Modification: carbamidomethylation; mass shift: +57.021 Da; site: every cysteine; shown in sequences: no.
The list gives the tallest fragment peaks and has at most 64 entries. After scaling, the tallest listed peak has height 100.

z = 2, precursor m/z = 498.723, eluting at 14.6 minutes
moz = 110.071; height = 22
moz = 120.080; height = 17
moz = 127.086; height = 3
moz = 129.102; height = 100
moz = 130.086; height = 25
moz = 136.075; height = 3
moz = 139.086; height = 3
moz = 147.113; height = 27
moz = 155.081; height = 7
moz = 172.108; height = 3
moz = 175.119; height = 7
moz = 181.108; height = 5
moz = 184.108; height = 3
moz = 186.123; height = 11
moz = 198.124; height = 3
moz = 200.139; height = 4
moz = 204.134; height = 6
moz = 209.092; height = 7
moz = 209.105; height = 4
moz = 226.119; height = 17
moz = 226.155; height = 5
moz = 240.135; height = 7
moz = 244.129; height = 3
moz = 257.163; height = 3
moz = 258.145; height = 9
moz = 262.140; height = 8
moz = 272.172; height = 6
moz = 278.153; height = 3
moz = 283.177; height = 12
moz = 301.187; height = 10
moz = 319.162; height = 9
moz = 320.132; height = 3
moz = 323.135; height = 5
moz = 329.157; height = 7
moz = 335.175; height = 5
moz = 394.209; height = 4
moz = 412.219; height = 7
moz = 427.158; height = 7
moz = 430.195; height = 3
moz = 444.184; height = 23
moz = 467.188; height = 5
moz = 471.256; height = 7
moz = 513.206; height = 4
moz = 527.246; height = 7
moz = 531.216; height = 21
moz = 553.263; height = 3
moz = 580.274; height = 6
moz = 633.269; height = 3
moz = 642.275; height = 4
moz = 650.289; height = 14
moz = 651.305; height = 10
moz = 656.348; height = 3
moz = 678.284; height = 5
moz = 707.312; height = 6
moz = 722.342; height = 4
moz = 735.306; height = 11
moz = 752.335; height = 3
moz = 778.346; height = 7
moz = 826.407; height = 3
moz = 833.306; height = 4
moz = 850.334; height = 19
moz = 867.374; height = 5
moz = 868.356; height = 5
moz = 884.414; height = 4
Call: RGDDSFGDK
Chance of being right: 0.99
Modified residues: none
Calculated monoisotopic mass: 995.4308 Da
Matched intensity: 54%
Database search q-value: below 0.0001
Observed mass: 995.431 Da
Order not shown by the fragments: R1-D3
Assigned peaks: 129.102: y1-H2O; 147.113: y1; 130.086: y1-NH3; 444.184: b4; 531.216: b5; 850.334: b8; 120.080: imm. F; 650.289: a6; 735.306: b7; 319.162: y3; 262.140: y2; 427.158: b4-NH3; 329.157: b3; 707.312: a7; 678.284: b6; 513.206: b5-H2O; 833.306: b8-NH3; 553.263: y5; 244.129: y2-H2O

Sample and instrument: Sample: Homo sapiens. Experimental condition: strain: HEK293T; material: cells; genotype: control vector; treatment: control (empty vector); extract: anti-Flag immunoprecipitation. The protein sample was treated with trypsin for digestion. Acquisition: HCD on Orbitrap Fusion Lumos.